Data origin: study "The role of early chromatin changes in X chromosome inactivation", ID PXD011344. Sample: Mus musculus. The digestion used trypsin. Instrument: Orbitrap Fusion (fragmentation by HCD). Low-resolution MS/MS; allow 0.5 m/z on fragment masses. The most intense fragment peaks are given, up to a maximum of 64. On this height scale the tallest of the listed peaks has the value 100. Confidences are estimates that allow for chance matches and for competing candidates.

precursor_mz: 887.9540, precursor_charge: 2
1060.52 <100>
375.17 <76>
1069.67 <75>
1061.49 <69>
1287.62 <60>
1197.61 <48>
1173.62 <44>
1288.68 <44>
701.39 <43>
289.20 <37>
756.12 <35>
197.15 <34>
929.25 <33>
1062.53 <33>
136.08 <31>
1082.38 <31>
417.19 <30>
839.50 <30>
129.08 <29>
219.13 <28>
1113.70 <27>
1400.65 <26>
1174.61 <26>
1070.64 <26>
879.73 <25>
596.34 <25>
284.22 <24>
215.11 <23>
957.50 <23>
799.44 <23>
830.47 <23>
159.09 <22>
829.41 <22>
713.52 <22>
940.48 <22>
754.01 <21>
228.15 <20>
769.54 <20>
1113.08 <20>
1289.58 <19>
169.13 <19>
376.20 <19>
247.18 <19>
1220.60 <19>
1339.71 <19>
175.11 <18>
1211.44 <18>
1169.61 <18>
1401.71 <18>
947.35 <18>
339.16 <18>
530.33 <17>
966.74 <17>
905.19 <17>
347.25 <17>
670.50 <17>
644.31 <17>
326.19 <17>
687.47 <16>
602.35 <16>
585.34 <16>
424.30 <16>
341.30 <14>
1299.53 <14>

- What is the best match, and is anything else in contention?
  FVQLNICQQGNIQGGR [99%]

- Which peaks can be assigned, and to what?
  175.11: y1
289.20: y3
417.19: y4
530.33: y5
701.39: y7
829.41: y8
957.50: y9
1060.52: y10
1173.62: y11
1287.62: y12
1400.65: y13
247.18: b2
375.17: b3
602.35: b5
215.11: y2-NH3
940.48: y9-NH3
585.34: b5-NH3
219.13: a2
347.25: a3
687.47: a6
644.31: y6 or y12²⁺
376.20: b3 M+1
1061.49: y10 M+1
1174.61: y11 M+1
1288.68: y12 M+1
1401.71: y13 M+1